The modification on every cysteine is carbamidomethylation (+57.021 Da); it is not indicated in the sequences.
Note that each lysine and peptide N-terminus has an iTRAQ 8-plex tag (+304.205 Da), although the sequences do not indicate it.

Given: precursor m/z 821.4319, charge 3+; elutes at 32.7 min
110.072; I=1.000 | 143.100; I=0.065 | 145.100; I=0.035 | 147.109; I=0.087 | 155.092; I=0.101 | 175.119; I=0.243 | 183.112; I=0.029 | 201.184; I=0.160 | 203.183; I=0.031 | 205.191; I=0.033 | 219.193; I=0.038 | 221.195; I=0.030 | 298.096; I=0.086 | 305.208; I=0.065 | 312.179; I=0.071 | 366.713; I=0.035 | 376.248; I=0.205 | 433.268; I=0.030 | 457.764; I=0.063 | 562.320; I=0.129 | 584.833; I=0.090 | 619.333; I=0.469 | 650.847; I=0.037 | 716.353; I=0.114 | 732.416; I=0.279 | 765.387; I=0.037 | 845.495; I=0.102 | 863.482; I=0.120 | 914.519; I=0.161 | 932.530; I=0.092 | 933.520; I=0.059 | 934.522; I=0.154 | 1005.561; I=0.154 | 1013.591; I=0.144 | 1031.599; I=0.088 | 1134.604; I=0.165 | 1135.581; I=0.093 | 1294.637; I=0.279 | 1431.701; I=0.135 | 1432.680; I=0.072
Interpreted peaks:
175.119,y1
312.179,y2
562.320,y4
863.482,y7
934.522,y8
1005.561,y9
1134.604,y10
1294.637,y11
1431.701,y12
716.353,y12(2+)
376.248,b1
433.268,b2
619.333,b4
732.416,b5
845.495,b6
932.530,b7
1031.599,b8
584.833,b9(2+)
914.519,b7-H2O
1013.591,b8-H2O
1135.581,b19-H2O(2+)
298.096,int. HC
110.072,imm H
First choice: AGADIISVHCEAASTIHLHR 0.99
PTMs: only the fixed ones; Monoisotopic mass: 2461.2803 Da; Mass error: -2.6 ppm; Matched intensity: 82%; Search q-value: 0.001; From protein: ribulose-phosphate 3-epimerase (PCOR1329_LOCUS3446, A0ABN9PRF4); Residues: 188-207; Precursor neutral mass: 2461.274 Da; Order not shown by the fragments: A3-D4, S14-I16, H17-L18

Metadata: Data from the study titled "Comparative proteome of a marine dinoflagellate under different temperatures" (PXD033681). Sample source (organism): Prorocentrum donghaiense. The study asks how temperature changes the proteome of the marine dinoflagellate Prorocentrum donghaiense. Cultures were acclimated semi-continuously at 19, 22, 25 and 28 °C, and two biological replicates per temperature were combined in one iTRAQ 8-plex set that was fractionated before LC-MS/MS. Trizol protein extraction, reduction/alkylation, trypsin digestion, C18 desalting, iTRAQ 8-plex labelling, high-pH reversed-phase fractionation, nano-LC-MS/MS on a Q Exactive. Sample details: material: cells; medium: K medium in filtered seawater (30 psu); itraq mix: 19, 22, 25 and 28 °C, two biological replicates each. The proteins had been digested by trypsin. Precursors were fragmented using HCD; instrument: Q Exactive.